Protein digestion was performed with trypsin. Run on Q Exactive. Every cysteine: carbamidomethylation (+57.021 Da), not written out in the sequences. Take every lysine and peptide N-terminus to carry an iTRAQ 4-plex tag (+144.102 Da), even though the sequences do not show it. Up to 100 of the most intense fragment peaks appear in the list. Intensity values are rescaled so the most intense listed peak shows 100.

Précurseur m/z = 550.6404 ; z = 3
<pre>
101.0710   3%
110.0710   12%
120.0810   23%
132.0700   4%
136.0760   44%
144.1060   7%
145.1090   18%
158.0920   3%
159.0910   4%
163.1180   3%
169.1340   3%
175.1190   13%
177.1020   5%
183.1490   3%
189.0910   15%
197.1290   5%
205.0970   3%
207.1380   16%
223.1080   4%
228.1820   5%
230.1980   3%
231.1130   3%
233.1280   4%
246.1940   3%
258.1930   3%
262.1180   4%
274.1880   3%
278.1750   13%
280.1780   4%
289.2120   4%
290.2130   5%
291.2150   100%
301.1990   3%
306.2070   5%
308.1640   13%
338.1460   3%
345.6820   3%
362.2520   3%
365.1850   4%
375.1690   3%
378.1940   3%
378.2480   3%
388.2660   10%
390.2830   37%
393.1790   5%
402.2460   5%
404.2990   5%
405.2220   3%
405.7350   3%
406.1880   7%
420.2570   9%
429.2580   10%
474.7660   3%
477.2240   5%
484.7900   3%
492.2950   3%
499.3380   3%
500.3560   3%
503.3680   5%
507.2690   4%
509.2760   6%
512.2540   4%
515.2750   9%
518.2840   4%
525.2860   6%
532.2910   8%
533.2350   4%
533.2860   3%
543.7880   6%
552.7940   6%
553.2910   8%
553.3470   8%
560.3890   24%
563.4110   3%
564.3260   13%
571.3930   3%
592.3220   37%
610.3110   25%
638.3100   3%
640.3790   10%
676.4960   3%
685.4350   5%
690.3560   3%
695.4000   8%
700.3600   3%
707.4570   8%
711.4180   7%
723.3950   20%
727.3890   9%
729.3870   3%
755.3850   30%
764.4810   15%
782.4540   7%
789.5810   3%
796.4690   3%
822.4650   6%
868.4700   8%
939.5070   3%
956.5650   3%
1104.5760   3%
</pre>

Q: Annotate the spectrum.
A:
y1 +K: 291.2150
y2 +V: 390.2830
y3 +Y: 553.3470
y4 +S: 640.3790
y5 +A: 711.4180
y6 +A: 782.4540
b1 +L: 258.1930
b3 +GN: 429.2580
b4 +Y: 592.3220
b5 +Y: 755.3850
b6 +I: 868.4700
b7 +A: 939.5070
y1-NH3: 274.1880
a1: 230.1980
a4: 564.3260
a5: 727.3890
internal AASY: 393.1790
imm(Y): 136.0760
intact tag: 145.1090

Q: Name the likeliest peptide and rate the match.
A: LGNYYIAASYVK, probability 99%